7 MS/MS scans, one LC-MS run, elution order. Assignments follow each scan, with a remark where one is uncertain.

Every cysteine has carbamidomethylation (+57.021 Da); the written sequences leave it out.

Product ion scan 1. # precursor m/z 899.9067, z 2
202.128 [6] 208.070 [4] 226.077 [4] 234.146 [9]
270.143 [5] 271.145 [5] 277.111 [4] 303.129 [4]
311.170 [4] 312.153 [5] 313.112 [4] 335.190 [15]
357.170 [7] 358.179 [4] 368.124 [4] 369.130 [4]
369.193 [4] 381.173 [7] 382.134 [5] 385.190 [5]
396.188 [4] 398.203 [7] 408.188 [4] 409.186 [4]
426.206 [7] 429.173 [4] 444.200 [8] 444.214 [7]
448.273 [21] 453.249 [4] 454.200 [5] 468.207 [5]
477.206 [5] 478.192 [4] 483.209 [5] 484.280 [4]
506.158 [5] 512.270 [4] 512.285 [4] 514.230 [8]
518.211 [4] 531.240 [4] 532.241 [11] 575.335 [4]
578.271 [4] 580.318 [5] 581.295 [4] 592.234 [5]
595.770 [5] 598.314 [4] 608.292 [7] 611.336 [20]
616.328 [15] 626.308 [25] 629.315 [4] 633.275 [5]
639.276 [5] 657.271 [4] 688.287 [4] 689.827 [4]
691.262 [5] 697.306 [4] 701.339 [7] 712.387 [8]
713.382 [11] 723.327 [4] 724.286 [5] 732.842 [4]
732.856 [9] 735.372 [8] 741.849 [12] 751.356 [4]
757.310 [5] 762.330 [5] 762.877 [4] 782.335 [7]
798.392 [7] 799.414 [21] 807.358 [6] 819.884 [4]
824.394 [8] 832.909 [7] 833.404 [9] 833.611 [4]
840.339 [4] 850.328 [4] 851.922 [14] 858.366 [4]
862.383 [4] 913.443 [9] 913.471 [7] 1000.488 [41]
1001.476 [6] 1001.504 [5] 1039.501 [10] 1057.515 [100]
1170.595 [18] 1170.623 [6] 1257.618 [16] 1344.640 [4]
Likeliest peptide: S[Phospho]LSSSSIGSNSTYLTSK
Assignment confidence: low, 45%
Runners-up: SLS[Phospho]SSSIGSNSTYLTSK (low, 40%); SLSS[Phospho]SSIGSNSTYLTSK (very low, 10%)
Fragment annotation (best match):
234.146 y(2)
270.143 b(3)-H3PO4
303.129 int. NST
335.190 y(3)
357.170 b(4)-H3PO4
368.124 b(3)
444.214 b(5)-H3PO4
448.273 y(4)
531.240 b(6)-H3PO4
611.336 y(5)
629.315 y(12)^2+
701.339 b(8)-H3PO4
712.387 y(6)
724.286 b(7)-H2O
751.356 y(15)-NH3^2+
799.414 y(7)
913.471 y(8)
1000.488 y(9)
1039.501 y(10)-H2O
1057.515 y(10)
1170.595 y(11)
1257.618 y(12)
1344.640 y(13)

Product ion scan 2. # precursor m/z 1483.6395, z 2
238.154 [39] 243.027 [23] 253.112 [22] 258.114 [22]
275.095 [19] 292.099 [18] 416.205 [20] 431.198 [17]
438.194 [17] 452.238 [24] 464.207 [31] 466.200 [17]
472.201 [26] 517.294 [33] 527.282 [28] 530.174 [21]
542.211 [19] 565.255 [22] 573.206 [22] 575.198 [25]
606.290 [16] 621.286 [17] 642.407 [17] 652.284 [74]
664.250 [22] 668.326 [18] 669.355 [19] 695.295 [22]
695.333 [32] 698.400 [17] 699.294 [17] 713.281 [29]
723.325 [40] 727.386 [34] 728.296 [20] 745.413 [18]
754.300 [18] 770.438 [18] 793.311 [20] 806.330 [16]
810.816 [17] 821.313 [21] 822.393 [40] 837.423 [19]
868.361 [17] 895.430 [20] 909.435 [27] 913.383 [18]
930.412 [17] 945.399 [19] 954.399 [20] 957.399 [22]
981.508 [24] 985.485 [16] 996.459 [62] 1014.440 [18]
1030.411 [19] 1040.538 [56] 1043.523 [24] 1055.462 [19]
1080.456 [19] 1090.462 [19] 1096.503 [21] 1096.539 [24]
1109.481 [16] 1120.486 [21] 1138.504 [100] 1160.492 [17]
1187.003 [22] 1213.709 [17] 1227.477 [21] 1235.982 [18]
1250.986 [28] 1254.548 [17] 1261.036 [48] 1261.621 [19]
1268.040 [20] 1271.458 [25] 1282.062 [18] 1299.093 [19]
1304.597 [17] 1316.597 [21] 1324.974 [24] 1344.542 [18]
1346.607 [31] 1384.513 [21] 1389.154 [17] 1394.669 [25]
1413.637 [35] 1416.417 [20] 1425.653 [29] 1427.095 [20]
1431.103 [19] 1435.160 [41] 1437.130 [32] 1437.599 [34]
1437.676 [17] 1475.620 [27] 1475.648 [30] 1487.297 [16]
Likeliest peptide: DISKTSLDNYS[Phospho]DTTSYVSSVASTSSDR
Assignment confidence: very low, 30%
Runners-up: DISKTSLDNYSDTTS[Phospho]YVSSVASTSSDR (very low, 20%); DIS[Phospho]KTSLDNYSDTTSYVSSVASTSSDR (very low, 5%); DISKTSLDNYSDT[Phospho]TSYVSSVASTSSDR (very low, 5%); something else (low, 40%)
Fragment annotation (best match):
464.207 y(4)
527.282 b(5)-H2O
565.255 y(5)
652.284 y(6)
723.325 y(7)
727.386 b(7)-H2O
745.413 b(7)
822.393 y(8)
909.435 y(9)
996.459 y(10)

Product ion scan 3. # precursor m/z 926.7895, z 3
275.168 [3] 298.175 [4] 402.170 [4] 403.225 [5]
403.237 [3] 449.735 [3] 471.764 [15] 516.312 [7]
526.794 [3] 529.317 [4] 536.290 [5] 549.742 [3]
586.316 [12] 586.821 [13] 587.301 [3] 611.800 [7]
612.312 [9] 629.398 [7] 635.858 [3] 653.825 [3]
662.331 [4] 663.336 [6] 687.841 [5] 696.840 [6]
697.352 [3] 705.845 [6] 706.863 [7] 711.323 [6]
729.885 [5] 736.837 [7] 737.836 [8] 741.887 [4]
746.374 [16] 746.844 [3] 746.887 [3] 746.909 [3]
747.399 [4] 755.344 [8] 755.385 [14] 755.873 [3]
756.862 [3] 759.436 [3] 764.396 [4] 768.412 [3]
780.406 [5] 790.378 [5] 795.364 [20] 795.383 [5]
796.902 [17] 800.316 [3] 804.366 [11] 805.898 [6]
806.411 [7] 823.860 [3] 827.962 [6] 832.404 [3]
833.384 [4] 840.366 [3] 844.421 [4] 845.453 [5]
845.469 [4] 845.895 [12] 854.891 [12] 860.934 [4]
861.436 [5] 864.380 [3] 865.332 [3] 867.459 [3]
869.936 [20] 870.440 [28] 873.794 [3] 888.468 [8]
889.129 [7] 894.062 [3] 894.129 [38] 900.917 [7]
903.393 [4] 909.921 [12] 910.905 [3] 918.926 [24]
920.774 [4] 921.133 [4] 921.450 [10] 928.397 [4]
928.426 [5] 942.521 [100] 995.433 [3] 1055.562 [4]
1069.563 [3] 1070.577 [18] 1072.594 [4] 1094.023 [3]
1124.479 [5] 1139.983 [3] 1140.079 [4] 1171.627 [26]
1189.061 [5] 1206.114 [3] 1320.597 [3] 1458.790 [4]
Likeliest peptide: T[Phospho]PPTANHPVEPVTSVTQPSELLQQK
Assignment confidence: fairly high, 95%
Runners-up: none
Chemical formula: C118H193N32O43P
Fragment annotation:
275.168 y(2)
298.175 int. PVT
403.225 y(3)
471.764 y(8)^2+
516.312 y(4)
526.794 y(9)-H2O^2+
586.316 y(10)^2+
586.821 y(10)^2+ 13C
629.398 y(5)
635.858 y(11)^2+
662.331 b(13)-H3PO4^2+
705.845 b(14)-H3PO4^2+
711.323 b(13)^2+
729.885 y(13)^2+
755.385 b(15)-H3PO4^2+
795.364 b(15)-H2O^2+
804.366 b(15)^2+
805.898 b(16)-H3PO4^2+
827.962 y(15)^2+
845.469 y(7)
845.895 b(16)-H2O^2+
854.891 b(16)^2+
869.936 b(17)-H3PO4^2+
870.440 b(17)-H3PO4^2+ 13C
894.129 precursor-H3PO4^3+
909.921 b(17)-H2O^2+
918.926 b(17)^2+
920.774 precursor-H2O^3+
921.133 precursor-NH3^3+
942.521 y(8)
995.433 b(9)
1070.577 y(9)
1124.479 b(10)
1171.627 y(10)
1320.597 b(12)
1458.790 y(13)

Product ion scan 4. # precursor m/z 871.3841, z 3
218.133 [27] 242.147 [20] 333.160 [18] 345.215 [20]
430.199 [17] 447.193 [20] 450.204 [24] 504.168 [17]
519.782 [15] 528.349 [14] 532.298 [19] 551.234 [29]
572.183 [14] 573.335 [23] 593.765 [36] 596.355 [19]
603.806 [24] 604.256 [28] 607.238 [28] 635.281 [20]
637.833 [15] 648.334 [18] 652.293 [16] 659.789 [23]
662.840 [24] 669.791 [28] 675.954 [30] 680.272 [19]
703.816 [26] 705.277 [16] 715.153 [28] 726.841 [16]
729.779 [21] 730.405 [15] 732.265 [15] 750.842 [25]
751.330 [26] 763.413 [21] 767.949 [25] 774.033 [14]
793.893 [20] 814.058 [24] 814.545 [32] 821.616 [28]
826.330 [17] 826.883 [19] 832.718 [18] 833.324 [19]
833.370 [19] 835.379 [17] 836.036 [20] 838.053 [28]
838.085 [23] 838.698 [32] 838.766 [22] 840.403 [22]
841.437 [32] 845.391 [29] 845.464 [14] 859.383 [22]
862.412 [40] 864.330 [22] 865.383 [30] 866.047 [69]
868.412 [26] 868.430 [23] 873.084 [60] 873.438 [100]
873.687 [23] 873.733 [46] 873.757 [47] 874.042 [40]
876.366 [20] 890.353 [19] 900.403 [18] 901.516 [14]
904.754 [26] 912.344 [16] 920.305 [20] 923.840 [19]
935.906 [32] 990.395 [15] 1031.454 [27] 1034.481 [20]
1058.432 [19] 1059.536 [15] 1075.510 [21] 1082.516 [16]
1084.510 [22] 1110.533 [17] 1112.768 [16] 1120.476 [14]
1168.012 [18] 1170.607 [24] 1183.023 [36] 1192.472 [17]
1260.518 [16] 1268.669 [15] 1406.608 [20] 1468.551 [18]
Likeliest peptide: ESRSHESLLS[Phospho]PCSTVECLDLGR
Assignment confidence: very low, 35%
Runners-up: ESRS[Phospho]HESLLSPCSTVECLDLGR (very low, 20%); ESRSHES[Phospho]LLSPCSTVECLDLGR (very low, 15%); ES[Phospho]RSHESLLSPCSTVECLDLGR (very low, 15%)
Fragment annotation (best match):
573.335 y(5)
652.293 b(11)^2+
703.816 y(12)^2+
726.841 b(13)-H3PO4^2+
826.330 b(14)^2+
826.883 b(15)-H3PO4^2+
845.391 y(7)-NH3
862.412 y(7)
865.383 precursor-H2O^3+
900.403 y(15)^2+
1120.476 y(19)^2+

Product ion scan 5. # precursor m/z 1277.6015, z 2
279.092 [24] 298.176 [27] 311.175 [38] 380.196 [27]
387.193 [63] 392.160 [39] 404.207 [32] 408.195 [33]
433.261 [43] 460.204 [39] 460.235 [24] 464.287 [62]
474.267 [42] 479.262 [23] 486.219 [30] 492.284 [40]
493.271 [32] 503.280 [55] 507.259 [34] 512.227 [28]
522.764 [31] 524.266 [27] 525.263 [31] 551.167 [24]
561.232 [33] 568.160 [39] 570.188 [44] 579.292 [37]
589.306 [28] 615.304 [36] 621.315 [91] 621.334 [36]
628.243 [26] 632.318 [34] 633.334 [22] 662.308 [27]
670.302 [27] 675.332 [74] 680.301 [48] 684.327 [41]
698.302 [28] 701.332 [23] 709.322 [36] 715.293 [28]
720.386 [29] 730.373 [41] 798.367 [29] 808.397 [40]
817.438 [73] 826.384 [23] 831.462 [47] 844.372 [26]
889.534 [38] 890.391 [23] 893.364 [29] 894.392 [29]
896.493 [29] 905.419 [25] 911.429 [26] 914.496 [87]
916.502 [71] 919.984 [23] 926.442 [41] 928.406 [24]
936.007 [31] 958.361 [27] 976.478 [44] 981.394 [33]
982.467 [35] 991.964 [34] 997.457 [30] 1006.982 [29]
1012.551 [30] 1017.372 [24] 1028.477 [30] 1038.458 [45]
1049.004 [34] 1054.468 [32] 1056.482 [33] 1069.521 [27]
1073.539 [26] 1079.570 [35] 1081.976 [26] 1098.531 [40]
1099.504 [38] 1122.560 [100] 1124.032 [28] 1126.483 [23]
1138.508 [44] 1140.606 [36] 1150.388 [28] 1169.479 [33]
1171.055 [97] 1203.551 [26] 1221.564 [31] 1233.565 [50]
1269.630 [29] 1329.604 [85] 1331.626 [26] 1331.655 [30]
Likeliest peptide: NVPPPS[Phospho]IEPLTPPPQYDEVQEK
Assignment confidence: low, 50%
Runners-up: NVPPPSIEPLT[Phospho]PPPQYDEVQEK (low, 40%)
Fragment annotation (best match):
311.175 b(3)
387.193 y(3)-NH3
404.207 y(3)
503.280 y(4)
615.304 y(5)-NH3
632.318 y(5)
976.478 y(17)-H3PO4^2+
1038.458 y(8)
1073.539 y(19)-H3PO4^2+
1171.055 y(20)^2+
1329.604 y(11)

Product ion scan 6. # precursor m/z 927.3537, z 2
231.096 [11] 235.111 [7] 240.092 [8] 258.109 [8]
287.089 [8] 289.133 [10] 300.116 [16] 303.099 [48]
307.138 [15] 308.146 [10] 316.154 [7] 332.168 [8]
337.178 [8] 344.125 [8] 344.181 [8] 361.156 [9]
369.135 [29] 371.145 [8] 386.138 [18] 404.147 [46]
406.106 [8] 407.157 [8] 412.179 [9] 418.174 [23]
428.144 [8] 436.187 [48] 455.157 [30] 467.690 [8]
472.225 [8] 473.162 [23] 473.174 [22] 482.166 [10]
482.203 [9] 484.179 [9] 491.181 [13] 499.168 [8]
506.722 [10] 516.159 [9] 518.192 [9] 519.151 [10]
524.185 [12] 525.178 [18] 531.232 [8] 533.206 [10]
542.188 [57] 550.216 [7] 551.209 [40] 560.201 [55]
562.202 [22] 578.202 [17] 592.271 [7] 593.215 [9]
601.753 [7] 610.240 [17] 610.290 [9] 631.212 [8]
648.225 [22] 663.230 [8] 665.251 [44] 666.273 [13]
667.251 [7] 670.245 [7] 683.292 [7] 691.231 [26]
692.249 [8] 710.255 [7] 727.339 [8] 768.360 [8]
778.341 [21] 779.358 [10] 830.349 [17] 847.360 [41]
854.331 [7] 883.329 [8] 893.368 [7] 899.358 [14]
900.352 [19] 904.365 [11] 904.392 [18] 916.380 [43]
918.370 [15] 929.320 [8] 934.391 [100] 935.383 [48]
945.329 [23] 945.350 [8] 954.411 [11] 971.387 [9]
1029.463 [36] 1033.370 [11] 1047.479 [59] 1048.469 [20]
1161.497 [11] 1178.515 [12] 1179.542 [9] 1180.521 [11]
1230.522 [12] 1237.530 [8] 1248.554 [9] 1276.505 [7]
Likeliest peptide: [Acetyl]-METSSMLSS[Phospho]LNDECK
Assignment confidence: fairly high, 85%
Runners-up: [Acetyl]-METSSMLS[Phospho]SLNDECK (very low, 15%)
Chemical formula: C69H117N18O33PS3
Fragment annotation (best match):
231.096 int. ET
289.133 y(2)-H2O
303.099 b(2)
307.138 y(2)
386.138 b(3)-H2O
404.147 b(3)
407.157 int. TSSM
418.174 y(3)-H2O
436.187 y(3)
473.174 y(7)^2+
491.181 b(4)
519.151 int. NDEC
533.206 y(4)-H2O
550.216 a(5)
551.209 y(4)
560.201 b(5)-H2O
578.202 b(5)
648.225 y(5)-NH3
665.251 y(5)
691.231 b(6)-H2O
778.341 y(6)
847.360 y(7)-H3PO4
934.391 y(8)-H3PO4
945.329 y(7)
1047.479 y(9)-H3PO4
1178.515 y(10)-H3PO4
1276.505 y(10)

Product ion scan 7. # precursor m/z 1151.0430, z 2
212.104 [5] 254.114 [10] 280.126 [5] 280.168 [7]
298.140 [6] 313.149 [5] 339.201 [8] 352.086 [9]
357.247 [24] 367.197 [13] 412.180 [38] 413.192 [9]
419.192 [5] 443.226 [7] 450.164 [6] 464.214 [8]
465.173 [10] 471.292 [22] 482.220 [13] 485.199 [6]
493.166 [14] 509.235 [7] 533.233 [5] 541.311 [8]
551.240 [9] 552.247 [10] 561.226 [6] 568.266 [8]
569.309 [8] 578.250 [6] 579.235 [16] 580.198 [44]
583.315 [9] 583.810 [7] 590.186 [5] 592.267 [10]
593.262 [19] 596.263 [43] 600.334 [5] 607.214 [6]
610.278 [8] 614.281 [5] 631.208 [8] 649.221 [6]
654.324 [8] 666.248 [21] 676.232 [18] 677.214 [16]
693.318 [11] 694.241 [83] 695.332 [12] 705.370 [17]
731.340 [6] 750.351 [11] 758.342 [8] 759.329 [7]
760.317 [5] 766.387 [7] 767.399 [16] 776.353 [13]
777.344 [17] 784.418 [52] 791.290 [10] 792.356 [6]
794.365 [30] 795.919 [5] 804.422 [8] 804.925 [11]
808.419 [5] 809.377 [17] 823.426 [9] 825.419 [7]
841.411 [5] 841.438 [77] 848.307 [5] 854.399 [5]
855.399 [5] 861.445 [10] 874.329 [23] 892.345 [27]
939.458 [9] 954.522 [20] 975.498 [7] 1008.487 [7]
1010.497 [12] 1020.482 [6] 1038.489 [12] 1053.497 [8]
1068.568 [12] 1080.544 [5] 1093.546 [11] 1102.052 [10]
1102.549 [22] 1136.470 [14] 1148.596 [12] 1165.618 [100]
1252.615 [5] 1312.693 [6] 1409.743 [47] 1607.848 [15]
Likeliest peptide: S[Phospho]PSLDNPTPFPNLGPSENPLK
Assignment confidence: fairly high, 85%
Runners-up: SPS[Phospho]LDNPTPFPNLGPSENPLK (very low, 15%)
Chemical formula: C99H154N25O36P
Fragment annotation (best match):
212.104 int. NP
254.114 b(3)-H3PO4
313.149 int. NPT
352.086 b(3)
357.247 y(3)
367.197 b(4)-H3PO4
443.226 int. PTPF
465.173 b(4)
471.292 y(4)
482.220 b(5)-H3PO4
569.309 int. PFPNL
580.198 b(5)
583.315 y(11)^2+
596.263 b(6)-H3PO4
600.334 y(5)
654.324 int. PTPFPN
666.248 a(6)
676.232 b(6)-H2O
677.214 b(6)-NH3
693.318 b(7)-H3PO4
694.241 b(6)
705.370 y(13)^2+
767.399 y(7)-NH3
784.418 y(7)
791.290 b(7)
794.365 b(8)-H3PO4
795.919 y(15)-NH3^2+
804.422 y(15)^2+
804.925 y(15)^2+ 13C
823.426 y(8)-H2O
841.438 y(8)
861.445 y(16)^2+
874.329 b(8)-H2O
892.345 b(8)
954.522 y(9)
975.498 y(18)^2+
1010.497 y(19)-NH3^2+
1038.489 b(10)-H3PO4
1068.568 y(10)
1102.052 precursor-H3PO4^2+
1102.549 precursor-H3PO4^2+ 13C
1136.470 b(10)
1148.596 y(11)-NH3
1165.618 y(11)
1312.693 y(12)
1409.743 y(13)
1607.848 y(15)

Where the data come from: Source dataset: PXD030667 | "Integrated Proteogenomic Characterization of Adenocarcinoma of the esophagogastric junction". Sample source (organism): Homo sapiens. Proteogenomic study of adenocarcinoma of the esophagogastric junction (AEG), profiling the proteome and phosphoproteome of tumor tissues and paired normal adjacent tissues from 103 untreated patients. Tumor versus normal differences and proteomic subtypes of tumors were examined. Digested with trypsin. Spectrometer: autoflex.